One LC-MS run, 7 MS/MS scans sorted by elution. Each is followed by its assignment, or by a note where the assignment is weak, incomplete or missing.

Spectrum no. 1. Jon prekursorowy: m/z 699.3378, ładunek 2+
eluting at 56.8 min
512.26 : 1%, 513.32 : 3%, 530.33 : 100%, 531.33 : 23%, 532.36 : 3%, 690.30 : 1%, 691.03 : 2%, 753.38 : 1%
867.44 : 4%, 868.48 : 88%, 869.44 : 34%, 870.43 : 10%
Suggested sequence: (+229.16)-TYQMDPGNSR [about even]
What each peak is:
512.26 : 1% <y5-H2O>, 513.32 : 3% <y5-NH3>, 530.33 : 100% <y5>, 531.33 : 23% <y5 13C>, 532.36 : 3% <?>, 690.30 : 1% <?>, 691.03 : 2% <?>, 753.38 : 1% <b4>
867.44 : 4% <?>, 868.48 : 88% <b5>, 869.44 : 34% <b5 13C>, 870.43 : 10% <?>

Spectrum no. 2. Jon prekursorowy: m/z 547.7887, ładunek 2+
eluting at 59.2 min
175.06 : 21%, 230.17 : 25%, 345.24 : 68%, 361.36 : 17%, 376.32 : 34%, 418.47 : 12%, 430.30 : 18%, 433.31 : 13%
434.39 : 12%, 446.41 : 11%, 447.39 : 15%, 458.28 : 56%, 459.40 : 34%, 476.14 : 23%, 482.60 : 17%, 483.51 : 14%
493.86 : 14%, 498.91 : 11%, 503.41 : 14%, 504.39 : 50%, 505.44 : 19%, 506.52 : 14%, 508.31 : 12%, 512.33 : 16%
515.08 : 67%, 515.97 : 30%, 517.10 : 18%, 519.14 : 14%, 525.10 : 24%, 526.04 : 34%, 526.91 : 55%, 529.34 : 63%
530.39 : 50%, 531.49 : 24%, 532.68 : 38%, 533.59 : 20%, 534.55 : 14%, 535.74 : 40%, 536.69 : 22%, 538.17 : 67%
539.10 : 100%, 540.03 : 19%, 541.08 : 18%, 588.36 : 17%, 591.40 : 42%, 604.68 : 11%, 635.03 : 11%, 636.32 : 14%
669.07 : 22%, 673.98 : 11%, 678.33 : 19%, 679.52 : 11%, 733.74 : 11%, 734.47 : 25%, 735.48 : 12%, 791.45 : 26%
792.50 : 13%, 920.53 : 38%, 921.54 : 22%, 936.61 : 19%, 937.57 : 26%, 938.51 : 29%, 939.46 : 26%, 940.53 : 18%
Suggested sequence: (+229.16)-MTESLER [highly likely]
Elemental formula: C42[13C]4H80N11[15N]O16S
Calculated monoisotopic mass: 1093.5640 Da
What each peak is:
175.06 : 21% <y1>, 230.17 : 25% <?>, 345.24 : 68% <?>, 361.36 : 17% <b1>, 376.32 : 34% <?>, 418.47 : 12% <?>, 430.30 : 18% <?>, 433.31 : 13% <?>
434.39 : 12% <?>, 446.41 : 11% <?>, 447.39 : 15% <?>, 458.28 : 56% <?>, 459.40 : 34% <?>, 476.14 : 23% <?>, 482.60 : 17% <?>, 483.51 : 14% <?>
493.86 : 14% <?>, 498.91 : 11% <?>, 503.41 : 14% <?>, 504.39 : 50% <y4>, 505.44 : 19% <y4 13C>, 506.52 : 14% <?>, 508.31 : 12% <?>, 512.33 : 16% <?>
515.08 : 67% <?>, 515.97 : 30% <?>, 517.10 : 18% <?>, 519.14 : 14% <?>, 525.10 : 24% <?>, 526.04 : 34% <?>, 526.91 : 55% <?>, 529.34 : 63% <?>
530.39 : 50% <?>, 531.49 : 24% <?>, 532.68 : 38% <?>, 533.59 : 20% <?>, 534.55 : 14% <?>, 535.74 : 40% <?>, 536.69 : 22% <?>, 538.17 : 67% <?>
539.10 : 100% <prec-H2O++>, 540.03 : 19% <?>, 541.08 : 18% <?>, 588.36 : 17% <?>, 591.40 : 42% <b3>, 604.68 : 11% <?>, 635.03 : 11% <?>, 636.32 : 14% <?>
669.07 : 22% <?>, 673.98 : 11% <?>, 678.33 : 19% <b4>, 679.52 : 11% <b4 13C>, 733.74 : 11% <?>, 734.47 : 25% <y6>, 735.48 : 12% <y6 13C>, 791.45 : 26% <b5>
792.50 : 13% <b5 13C>, 920.53 : 38% <b6>, 921.54 : 22% <b6 13C>, 936.61 : 19% <?>, 937.57 : 26% <?>, 938.51 : 29% <?>, 939.46 : 26% <?>, 940.53 : 18% <?>

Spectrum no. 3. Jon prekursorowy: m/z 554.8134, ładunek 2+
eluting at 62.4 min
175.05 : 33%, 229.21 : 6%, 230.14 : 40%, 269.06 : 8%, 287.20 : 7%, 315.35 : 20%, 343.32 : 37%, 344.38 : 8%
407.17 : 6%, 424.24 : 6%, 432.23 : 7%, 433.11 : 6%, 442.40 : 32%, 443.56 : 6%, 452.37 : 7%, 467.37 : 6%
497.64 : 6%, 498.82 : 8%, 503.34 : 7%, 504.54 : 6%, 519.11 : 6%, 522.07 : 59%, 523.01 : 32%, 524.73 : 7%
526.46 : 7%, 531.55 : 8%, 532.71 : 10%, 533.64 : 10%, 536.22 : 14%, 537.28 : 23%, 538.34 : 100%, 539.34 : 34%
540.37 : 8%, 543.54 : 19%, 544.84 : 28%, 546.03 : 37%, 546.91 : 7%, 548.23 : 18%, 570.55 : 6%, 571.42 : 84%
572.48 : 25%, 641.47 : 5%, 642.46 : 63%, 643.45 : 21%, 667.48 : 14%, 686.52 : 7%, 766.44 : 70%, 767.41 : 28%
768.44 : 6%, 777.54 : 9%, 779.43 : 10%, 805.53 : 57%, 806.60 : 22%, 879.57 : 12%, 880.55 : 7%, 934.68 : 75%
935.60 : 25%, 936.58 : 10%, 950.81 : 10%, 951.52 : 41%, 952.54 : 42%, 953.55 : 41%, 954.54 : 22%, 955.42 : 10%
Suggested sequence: (+229.16)-IVEAYER [almost certain]
Elemental formula: C47[13C]4H82N11[15N]O15
Calculated monoisotopic mass: 1107.6127 Da
What each peak is:
175.05 : 33% <y1>, 229.21 : 6% <?>, 230.14 : 40% <?>, 269.06 : 8% <?>, 287.20 : 7% <y2-NH3>, 315.35 : 20% <a1>, 343.32 : 37% <b1>, 344.38 : 8% <?>
407.17 : 6% <?>, 424.24 : 6% <b2-H2O>, 432.23 : 7% <?>, 433.11 : 6% <?>, 442.40 : 32% <b2>, 443.56 : 6% <b2 13C>, 452.37 : 7% <?>, 467.37 : 6% <y3>
497.64 : 6% <?>, 498.82 : 8% <?>, 503.34 : 7% <?>, 504.54 : 6% <?>, 519.11 : 6% <?>, 522.07 : 59% <?>, 523.01 : 32% <?>, 524.73 : 7% <?>
526.46 : 7% <?>, 531.55 : 8% <?>, 532.71 : 10% <?>, 533.64 : 10% <?>, 536.22 : 14% <?>, 537.28 : 23% <?>, 538.34 : 100% <y4>, 539.34 : 34% <y4 13C>
540.37 : 8% <?>, 543.54 : 19% <a3>, 544.84 : 28% <?>, 546.03 : 37% <prec-H2O++>, 546.91 : 7% <?>, 548.23 : 18% <?>, 570.55 : 6% <?>, 571.42 : 84% <b3>
572.48 : 25% <b3 13C>, 641.47 : 5% <?>, 642.46 : 63% <b4>, 643.45 : 21% <b4 13C>, 667.48 : 14% <y5>, 686.52 : 7% <?>, 766.44 : 70% <y6>, 767.41 : 28% <y6 13C>
768.44 : 6% <?>, 777.54 : 9% <a5>, 779.43 : 10% <?>, 805.53 : 57% <b5>, 806.60 : 22% <b5 13C>, 879.57 : 12% <?>, 880.55 : 7% <?>, 934.68 : 75% <b6>
935.60 : 25% <b6 13C>, 936.58 : 10% <?>, 950.81 : 10% <?>, 951.52 : 41% <?>, 952.54 : 42% <?>, 953.55 : 41% <?>, 954.54 : 22% <?>, 955.42 : 10% <?>

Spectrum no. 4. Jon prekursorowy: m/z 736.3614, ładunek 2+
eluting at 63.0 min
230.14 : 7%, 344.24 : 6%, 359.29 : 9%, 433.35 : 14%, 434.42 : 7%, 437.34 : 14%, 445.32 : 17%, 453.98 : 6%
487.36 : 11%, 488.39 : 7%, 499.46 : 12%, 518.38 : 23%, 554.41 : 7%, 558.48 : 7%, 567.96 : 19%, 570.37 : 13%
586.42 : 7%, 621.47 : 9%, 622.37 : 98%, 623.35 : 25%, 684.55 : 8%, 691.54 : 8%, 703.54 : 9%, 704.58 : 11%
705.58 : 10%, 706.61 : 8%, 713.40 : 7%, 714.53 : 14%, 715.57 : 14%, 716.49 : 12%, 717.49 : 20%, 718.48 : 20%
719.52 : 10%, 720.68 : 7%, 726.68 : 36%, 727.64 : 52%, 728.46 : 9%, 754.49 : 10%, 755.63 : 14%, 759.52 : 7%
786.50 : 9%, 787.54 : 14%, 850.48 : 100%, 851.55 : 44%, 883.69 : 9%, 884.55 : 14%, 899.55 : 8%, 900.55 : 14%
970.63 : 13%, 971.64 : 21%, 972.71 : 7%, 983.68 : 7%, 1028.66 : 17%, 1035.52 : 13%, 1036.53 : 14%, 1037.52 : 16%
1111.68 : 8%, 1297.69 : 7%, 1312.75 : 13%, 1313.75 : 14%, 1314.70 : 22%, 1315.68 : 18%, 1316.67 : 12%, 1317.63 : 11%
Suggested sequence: (+229.16)-NYDHFEVYR [almost certain]
Elemental formula: C65[13C]4H95N16[15N]O19
Calculated monoisotopic mass: 1470.7095 Da
What each peak is:
230.14 : 7% <?>, 344.24 : 6% <b1>, 359.29 : 9% <?>, 433.35 : 14% <?>, 434.42 : 7% <?>, 437.34 : 14% <y3>, 445.32 : 17% <?>, 453.98 : 6% <b5++>
487.36 : 11% <?>, 488.39 : 7% <?>, 499.46 : 12% <?>, 518.38 : 23% <?>, 554.41 : 7% <?>, 558.48 : 7% <?>, 567.96 : 19% <b7++>, 570.37 : 13% <?>
586.42 : 7% <?>, 621.47 : 9% <?>, 622.37 : 98% <b3>, 623.35 : 25% <b3 13C>, 684.55 : 8% <?>, 691.54 : 8% <?>, 703.54 : 9% <?>, 704.58 : 11% <?>
705.58 : 10% <?>, 706.61 : 8% <?>, 713.40 : 7% <y5>, 714.53 : 14% <?>, 715.57 : 14% <?>, 716.49 : 12% <?>, 717.49 : 20% <?>, 718.48 : 20% <?>
719.52 : 10% <?>, 720.68 : 7% <?>, 726.68 : 36% <?>, 727.64 : 52% <prec-H2O++>, 728.46 : 9% <?>, 754.49 : 10% <?>, 755.63 : 14% <?>, 759.52 : 7% <b4>
786.50 : 9% <?>, 787.54 : 14% <?>, 850.48 : 100% <y6>, 851.55 : 44% <y6 13C>, 883.69 : 9% <?>, 884.55 : 14% <?>, 899.55 : 8% <?>, 900.55 : 14% <?>
970.63 : 13% <?>, 971.64 : 21% <?>, 972.71 : 7% <?>, 983.68 : 7% <?>, 1028.66 : 17% <?>, 1035.52 : 13% <b6>, 1036.53 : 14% <?>, 1037.52 : 16% <?>
1111.68 : 8% <?>, 1297.69 : 7% <b8>, 1312.75 : 13% <?>, 1313.75 : 14% <?>, 1314.70 : 22% <?>, 1315.68 : 18% <?>, 1316.67 : 12% <?>, 1317.63 : 11% <?>

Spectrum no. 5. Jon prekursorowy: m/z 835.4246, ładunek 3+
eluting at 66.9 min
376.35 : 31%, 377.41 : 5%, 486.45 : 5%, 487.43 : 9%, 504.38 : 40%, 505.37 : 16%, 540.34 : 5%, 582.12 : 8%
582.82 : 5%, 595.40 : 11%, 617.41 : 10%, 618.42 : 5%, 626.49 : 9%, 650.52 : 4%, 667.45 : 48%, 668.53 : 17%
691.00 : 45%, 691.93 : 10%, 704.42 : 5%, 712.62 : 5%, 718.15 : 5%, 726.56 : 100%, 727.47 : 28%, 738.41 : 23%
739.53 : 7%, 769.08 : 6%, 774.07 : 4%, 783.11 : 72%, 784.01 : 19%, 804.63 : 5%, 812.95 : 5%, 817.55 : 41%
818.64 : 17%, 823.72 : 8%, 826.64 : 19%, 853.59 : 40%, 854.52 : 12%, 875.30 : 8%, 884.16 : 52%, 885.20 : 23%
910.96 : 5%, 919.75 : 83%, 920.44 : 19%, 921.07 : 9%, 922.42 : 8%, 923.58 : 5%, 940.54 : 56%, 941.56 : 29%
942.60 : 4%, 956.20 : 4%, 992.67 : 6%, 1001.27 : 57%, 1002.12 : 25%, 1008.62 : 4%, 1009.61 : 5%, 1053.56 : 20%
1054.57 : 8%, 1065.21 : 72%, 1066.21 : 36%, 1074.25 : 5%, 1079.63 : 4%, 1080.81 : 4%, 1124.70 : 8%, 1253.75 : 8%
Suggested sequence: (+229.16)-HNNPC(+57.02)GVATAEALSDAYQK(+229.16) [almost certain]
Elemental formula: C101[13C]8H172N28[15N]2O35S
Calculated monoisotopic mass: 2503.2531 Da
What each peak is:
376.35 : 31% <y1>, 377.41 : 5% <y1 13C>, 486.45 : 5% <y2-H2O>, 487.43 : 9% <y2-NH3>, 504.38 : 40% <y2>, 505.37 : 16% <y2 13C>, 540.34 : 5% <b8++>, 582.12 : 8% <?>
582.82 : 5% <?>, 595.40 : 11% <b3>, 617.41 : 10% <b10-H2O++>, 618.42 : 5% <?>, 626.49 : 9% <b10++>, 650.52 : 4% <?>, 667.45 : 48% <y3>, 668.53 : 17% <y3 13C>
691.00 : 45% <b11++>, 691.93 : 10% <?>, 704.42 : 5% <y11-H2O++>, 712.62 : 5% <?>, 718.15 : 5% <?>, 726.56 : 100% <b12++>, 727.47 : 28% <?>, 738.41 : 23% <y4>
739.53 : 7% <y4 13C>, 769.08 : 6% <?>, 774.07 : 4% <b13-H2O++>, 783.11 : 72% <b13++>, 784.01 : 19% <?>, 804.63 : 5% <?>, 812.95 : 5% <?>, 817.55 : 41% <b14-H2O++>
818.64 : 17% <?>, 823.72 : 8% <?>, 826.64 : 19% <b14++>, 853.59 : 40% <y5>, 854.52 : 12% <y5 13C>, 875.30 : 8% <?>, 884.16 : 52% <b15++>, 885.20 : 23% <?>
910.96 : 5% <?>, 919.75 : 83% <b16++>, 920.44 : 19% <?>, 921.07 : 9% <?>, 922.42 : 8% <?>, 923.58 : 5% <?>, 940.54 : 56% <y6>, 941.56 : 29% <y6 13C>
942.60 : 4% <?>, 956.20 : 4% <?>, 992.67 : 6% <?>, 1001.27 : 57% <b17++>, 1002.12 : 25% <?>, 1008.62 : 4% <b7>, 1009.61 : 5% <?>, 1053.56 : 20% <y7>
1054.57 : 8% <y7 13C>, 1065.21 : 72% <b18++>, 1066.21 : 36% <?>, 1074.25 : 5% <?>, 1079.63 : 4% <b8>, 1080.81 : 4% <b8 13C>, 1124.70 : 8% <y8>, 1253.75 : 8% <y9>

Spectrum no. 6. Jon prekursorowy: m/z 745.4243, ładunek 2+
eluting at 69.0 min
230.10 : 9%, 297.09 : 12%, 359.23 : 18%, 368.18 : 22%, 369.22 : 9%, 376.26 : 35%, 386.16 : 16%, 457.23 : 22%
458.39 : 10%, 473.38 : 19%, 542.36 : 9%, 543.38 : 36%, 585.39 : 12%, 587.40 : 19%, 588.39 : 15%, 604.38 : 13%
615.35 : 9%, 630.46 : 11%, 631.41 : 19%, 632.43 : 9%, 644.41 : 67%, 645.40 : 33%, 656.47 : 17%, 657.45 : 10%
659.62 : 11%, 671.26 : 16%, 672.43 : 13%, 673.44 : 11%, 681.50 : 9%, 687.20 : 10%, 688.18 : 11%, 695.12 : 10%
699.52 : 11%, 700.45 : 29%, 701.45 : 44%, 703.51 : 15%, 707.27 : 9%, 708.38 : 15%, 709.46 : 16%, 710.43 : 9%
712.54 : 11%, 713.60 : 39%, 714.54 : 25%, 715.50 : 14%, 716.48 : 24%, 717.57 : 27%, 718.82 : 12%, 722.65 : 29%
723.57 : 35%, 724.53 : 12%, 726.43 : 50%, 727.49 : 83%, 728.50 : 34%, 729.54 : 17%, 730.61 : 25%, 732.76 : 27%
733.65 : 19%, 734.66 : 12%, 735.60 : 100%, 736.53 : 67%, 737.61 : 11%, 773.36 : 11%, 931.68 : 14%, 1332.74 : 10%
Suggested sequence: (+229.16)-EVTVENLSITR [about even]
What each peak is:
230.10 : 9% <?>, 297.09 : 12% <?>, 359.23 : 18% <b1>, 368.18 : 22% <?>, 369.22 : 9% <?>, 376.26 : 35% <?>, 386.16 : 16% <?>, 457.23 : 22% <?>
458.39 : 10% <?>, 473.38 : 19% <?>, 542.36 : 9% <?>, 543.38 : 36% <?>, 585.39 : 12% <?>, 587.40 : 19% <?>, 588.39 : 15% <?>, 604.38 : 13% <?>
615.35 : 9% <?>, 630.46 : 11% <a4>, 631.41 : 19% <?>, 632.43 : 9% <?>, 644.41 : 67% <?>, 645.40 : 33% <?>, 656.47 : 17% <?>, 657.45 : 10% <?>
659.62 : 11% <?>, 671.26 : 16% <?>, 672.43 : 13% <?>, 673.44 : 11% <?>, 681.50 : 9% <?>, 687.20 : 10% <?>, 688.18 : 11% <?>, 695.12 : 10% <?>
699.52 : 11% <?>, 700.45 : 29% <?>, 701.45 : 44% <?>, 703.51 : 15% <y6>, 707.27 : 9% <?>, 708.38 : 15% <?>, 709.46 : 16% <?>, 710.43 : 9% <?>
712.54 : 11% <?>, 713.60 : 39% <?>, 714.54 : 25% <?>, 715.50 : 14% <?>, 716.48 : 24% <?>, 717.57 : 27% <?>, 718.82 : 12% <?>, 722.65 : 29% <?>
723.57 : 35% <?>, 724.53 : 12% <?>, 726.43 : 50% <?>, 727.49 : 83% <?>, 728.50 : 34% <?>, 729.54 : 17% <?>, 730.61 : 25% <?>, 732.76 : 27% <?>
733.65 : 19% <?>, 734.66 : 12% <?>, 735.60 : 100% <?>, 736.53 : 67% <?>, 737.61 : 11% <?>, 773.36 : 11% <?>, 931.68 : 14% <y8>, 1332.74 : 10% <?>

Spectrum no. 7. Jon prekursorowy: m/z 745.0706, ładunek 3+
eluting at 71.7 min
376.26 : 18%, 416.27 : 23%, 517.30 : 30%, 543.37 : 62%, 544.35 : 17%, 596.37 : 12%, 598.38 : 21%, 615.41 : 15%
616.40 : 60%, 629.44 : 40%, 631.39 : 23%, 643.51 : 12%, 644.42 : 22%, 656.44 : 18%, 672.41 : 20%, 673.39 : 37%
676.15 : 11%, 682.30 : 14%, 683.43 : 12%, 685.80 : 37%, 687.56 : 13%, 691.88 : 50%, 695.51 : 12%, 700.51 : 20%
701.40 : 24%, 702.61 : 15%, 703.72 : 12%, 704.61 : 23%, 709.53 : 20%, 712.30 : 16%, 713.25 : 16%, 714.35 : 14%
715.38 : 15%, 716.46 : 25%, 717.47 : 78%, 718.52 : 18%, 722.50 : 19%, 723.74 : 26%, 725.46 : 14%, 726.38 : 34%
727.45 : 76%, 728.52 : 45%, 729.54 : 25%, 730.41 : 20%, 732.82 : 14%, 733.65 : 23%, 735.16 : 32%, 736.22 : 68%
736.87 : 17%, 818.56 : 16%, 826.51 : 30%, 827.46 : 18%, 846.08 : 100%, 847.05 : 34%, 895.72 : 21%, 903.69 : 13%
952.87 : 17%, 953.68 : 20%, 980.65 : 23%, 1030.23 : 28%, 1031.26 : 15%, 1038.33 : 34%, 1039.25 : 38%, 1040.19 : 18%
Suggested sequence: (+229.16)-VVDIASYNC(+57.02)RPGEVIGVR [almost certain]
Elemental formula: C94[13C]4H162N27[15N]O29S
Calculated monoisotopic mass: 2232.1888 Da
What each peak is:
376.26 : 18% <?>, 416.27 : 23% <?>, 517.30 : 30% <?>, 543.37 : 62% <y5 or b3>, 544.35 : 17% <?>, 596.37 : 12% <?>, 598.38 : 21% <?>, 615.41 : 15% <?>
616.40 : 60% <?>, 629.44 : 40% <?>, 631.39 : 23% <?>, 643.51 : 12% <?>, 644.42 : 22% <?>, 656.44 : 18% <b4>, 672.41 : 20% <y6>, 673.39 : 37% <?>
676.15 : 11% <?>, 682.30 : 14% <?>, 683.43 : 12% <?>, 685.80 : 37% <?>, 687.56 : 13% <?>, 691.88 : 50% <?>, 695.51 : 12% <b10-H2O++>, 700.51 : 20% <?>
701.40 : 24% <?>, 702.61 : 15% <?>, 703.72 : 12% <?>, 704.61 : 23% <b10++>, 709.53 : 20% <?>, 712.30 : 16% <?>, 713.25 : 16% <?>, 714.35 : 14% <?>
715.38 : 15% <?>, 716.46 : 25% <?>, 717.47 : 78% <?>, 718.52 : 18% <?>, 722.50 : 19% <?>, 723.74 : 26% <?>, 725.46 : 14% <?>, 726.38 : 34% <?>
727.45 : 76% <b5>, 728.52 : 45% <b5 13C>, 729.54 : 25% <?>, 730.41 : 20% <?>, 732.82 : 14% <?>, 733.65 : 23% <?>, 735.16 : 32% <?>, 736.22 : 68% <?>
736.87 : 17% <?>, 818.56 : 16% <?>, 826.51 : 30% <y8>, 827.46 : 18% <y8 13C>, 846.08 : 100% <y15++ or b13++>, 847.05 : 34% <?>, 895.72 : 21% <b14++>, 903.69 : 13% <y16++>
952.87 : 17% <?>, 953.68 : 20% <?>, 980.65 : 23% <b16++>, 1030.23 : 28% <b17++>, 1031.26 : 15% <?>, 1038.33 : 34% <?>, 1039.25 : 38% <?>, 1040.19 : 18% <?>

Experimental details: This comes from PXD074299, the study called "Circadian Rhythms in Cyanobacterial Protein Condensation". The specimen is from Synechococcus elongatus PCC 7942 = FACHB-805. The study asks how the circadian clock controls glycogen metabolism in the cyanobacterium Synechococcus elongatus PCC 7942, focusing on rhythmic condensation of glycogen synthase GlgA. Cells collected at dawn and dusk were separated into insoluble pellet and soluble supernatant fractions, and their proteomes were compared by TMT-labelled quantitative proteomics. The sample: strain: PCC 7942; time: dawn; extract: soluble supernatant fraction. Protein digestion was performed with trypsin. Acquired on Orbitrap Fusion Lumos with CID. Expect fragment mass errors of up to 0.5 m/z.